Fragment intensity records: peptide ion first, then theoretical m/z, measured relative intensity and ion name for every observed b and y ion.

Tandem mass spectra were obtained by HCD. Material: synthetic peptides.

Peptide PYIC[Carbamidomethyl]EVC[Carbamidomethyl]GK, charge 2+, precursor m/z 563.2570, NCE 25
147.113[0.05] "y1";204.134[0.10] "y2"
261.123[0.65] "b2";364.165[0.15] "y3"
374.207[0.18] "b3";463.233[0.09] "y4"
534.238[0.04] "b4";592.276[0.06] "y5"
663.281[0.03] "b5";752.307[0.61] "y6"
865.391[1.00] "y7";922.380[0.04] "b7"
1028.454[0.38] "y8"

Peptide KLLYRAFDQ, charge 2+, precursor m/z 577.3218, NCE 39
147.076[0.18] "y1";242.186[0.09] "b2"
262.103[0.12] "y2";355.270[0.04] "b3"
409.172[0.03] "y3";480.209[0.01] "y4"
504.287[0.04] "b8++";636.310[0.10] "y5"
674.435[0.04] "b5";745.472[0.01] "b6"
799.373[0.40] "y6";892.540[0.03] "b7"
912.457[1.00] "y7";1007.567[0.09] "b8"
1025.542[0.61] "y8"

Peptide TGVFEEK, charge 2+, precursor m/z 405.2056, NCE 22
147.113[0.06] "y1";159.076[0.33] "b2"
258.145[0.25] "b3";276.155[0.13] "y2"
326.171[0.14] "y5++";354.682[0.01] "y6++"
405.198[0.72] "y3";534.256[0.03] "b5"
552.266[1.00] "y4";651.335[0.46] "y5"
663.298[0.01] "b6";708.356[0.46] "y6"

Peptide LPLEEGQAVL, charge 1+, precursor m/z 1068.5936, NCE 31
211.144[0.54] "b2";231.170[0.03] "y2"
324.228[0.21] "b3";453.271[0.68] "b4"
582.313[0.70] "b5";639.335[0.27] "b6"
745.373[0.05] "y7";767.393[0.81] "b7"
838.430[1.00] "b8";937.499[0.58] "b9"
955.509[0.15] "y9"

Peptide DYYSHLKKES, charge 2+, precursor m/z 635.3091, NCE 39
106.050[0.62] "y1";279.098[1.00] "b2"
363.187[0.92] "y3";371.216[0.42] "y6++"
414.732[0.29] "y7++";442.161[0.21] "b3"
491.282[0.83] "y4";496.264[0.21] "y8++"
518.267[0.17] "b8++";577.796[0.12] "y9++"
582.788[0.12] "b9++";604.366[0.38] "y5"
666.252[0.29] "b5";741.425[0.38] "y6"
779.336[0.21] "b6";828.457[0.29] "y7"
991.521[0.17] "y8";1035.526[0.12] "b8"